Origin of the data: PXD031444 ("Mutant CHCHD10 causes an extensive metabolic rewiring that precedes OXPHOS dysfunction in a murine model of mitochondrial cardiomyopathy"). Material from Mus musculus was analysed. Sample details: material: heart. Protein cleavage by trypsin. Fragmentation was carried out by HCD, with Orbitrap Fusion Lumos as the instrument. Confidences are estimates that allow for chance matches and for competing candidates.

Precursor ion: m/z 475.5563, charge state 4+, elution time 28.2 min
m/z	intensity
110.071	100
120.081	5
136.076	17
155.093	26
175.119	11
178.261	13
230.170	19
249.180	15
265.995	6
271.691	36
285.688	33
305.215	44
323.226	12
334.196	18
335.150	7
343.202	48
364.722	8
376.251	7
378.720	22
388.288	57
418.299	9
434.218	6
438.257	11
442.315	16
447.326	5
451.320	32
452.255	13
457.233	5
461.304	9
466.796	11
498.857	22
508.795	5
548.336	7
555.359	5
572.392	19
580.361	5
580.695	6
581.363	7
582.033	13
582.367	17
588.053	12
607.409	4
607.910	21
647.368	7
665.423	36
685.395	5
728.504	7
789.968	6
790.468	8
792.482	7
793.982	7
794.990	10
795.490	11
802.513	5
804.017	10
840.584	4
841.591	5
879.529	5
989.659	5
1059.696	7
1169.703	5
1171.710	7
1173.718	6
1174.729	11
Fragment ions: 451.320 -> y1 +K(+304.21), 442.315 -> y2(2+) +K(+304.21), 498.857 -> y3(2+) +L, 572.392 -> y4(2+) +F, 607.910 -> y5(2+) +A, 665.423 -> y6(2+) +D, 588.053 -> y7(3+) +K(+304.21), 285.688 -> b2(2+) +HK(+304.21), 685.395 -> b3 +D, 343.202 -> b3(2+), 378.720 -> b4(2+) +A, 452.255 -> b5(2+) +F, 508.795 -> b6(2+) +L, 334.196 -> b3-18(2+), 548.336 -> int(K(+304.21)D), 110.071 -> immonium H, 120.081 -> immonium F, 305.215 -> tag ion
Assignment: HK(+304.21)DAFLK(+304.21)K(+304.21)
Reliability: 0.99
Not ruled out: none
Modifications: a TMTpro tag on K2, a TMTpro tag on K7 and a TMTpro tag on K8 | Error: +2.0 ppm | Backbone bonds with an ion: 7 of 7 | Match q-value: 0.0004 | Taxon: Mus musculus | Precursor neutral mass: 1898.196 Da